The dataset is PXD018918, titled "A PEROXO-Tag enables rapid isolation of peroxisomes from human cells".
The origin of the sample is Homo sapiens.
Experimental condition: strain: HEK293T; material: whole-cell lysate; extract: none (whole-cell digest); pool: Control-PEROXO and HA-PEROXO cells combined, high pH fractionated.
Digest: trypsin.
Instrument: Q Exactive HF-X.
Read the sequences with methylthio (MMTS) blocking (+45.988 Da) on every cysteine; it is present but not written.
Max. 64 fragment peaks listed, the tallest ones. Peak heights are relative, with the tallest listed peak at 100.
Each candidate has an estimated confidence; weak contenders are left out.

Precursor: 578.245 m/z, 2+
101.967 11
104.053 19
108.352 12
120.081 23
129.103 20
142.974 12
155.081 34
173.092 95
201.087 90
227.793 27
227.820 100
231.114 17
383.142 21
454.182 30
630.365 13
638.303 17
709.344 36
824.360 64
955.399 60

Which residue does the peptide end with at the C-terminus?
Lysine, i.e. K.

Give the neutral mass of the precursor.
1154.475 Da, where the mass equals 2 times (m/z − 1.00728).

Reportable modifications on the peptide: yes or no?
No, none.

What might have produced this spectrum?
AEMDAAIASCK, very high

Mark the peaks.
104.053 M immonium; 129.103 y1-H2O; 173.092 a2; 201.087 b2; 383.142 y3; 454.182 y4; 638.303 y6; 709.344 y7; 824.360 y8; 955.399 y9

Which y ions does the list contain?
y3, y4, y6, y7, y8 and y9.

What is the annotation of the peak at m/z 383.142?
The peak at m/z 383.142 is y3: the last 3 residues (SCK), charge 1+.